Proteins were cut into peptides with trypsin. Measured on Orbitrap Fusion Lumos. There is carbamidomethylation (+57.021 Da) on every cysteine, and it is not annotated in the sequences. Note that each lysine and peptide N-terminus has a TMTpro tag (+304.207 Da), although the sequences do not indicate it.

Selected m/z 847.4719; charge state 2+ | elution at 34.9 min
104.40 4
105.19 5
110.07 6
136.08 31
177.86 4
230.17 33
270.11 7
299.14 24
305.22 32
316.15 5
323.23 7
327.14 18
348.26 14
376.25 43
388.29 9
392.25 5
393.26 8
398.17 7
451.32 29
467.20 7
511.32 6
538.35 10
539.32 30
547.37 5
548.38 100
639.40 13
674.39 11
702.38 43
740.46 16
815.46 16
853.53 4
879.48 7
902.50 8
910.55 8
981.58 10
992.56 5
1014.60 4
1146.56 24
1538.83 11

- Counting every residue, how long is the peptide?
  It contains 9 residues.

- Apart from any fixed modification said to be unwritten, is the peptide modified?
  Modifications to report: none.

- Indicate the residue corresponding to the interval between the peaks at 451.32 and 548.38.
  With a residue mass of 97.05, proline (P) matches the gap of 97.06.

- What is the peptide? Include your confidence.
  AYYISEDPK
Certainty: very strong

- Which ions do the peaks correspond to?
  y1 at 451.32, y2 at 548.38, y5 at 879.48, y6 at 992.56, b1 at 376.25, b2 at 539.32, b3 at 702.38, b4 at 815.46, b5 at 902.50, b7 at 1146.56, a1 at 348.26, a2 at 511.32, a3 at 674.39, int YY-CO at 299.14, int YY at 327.14, immonium Y at 136.08, whole tag at 305.22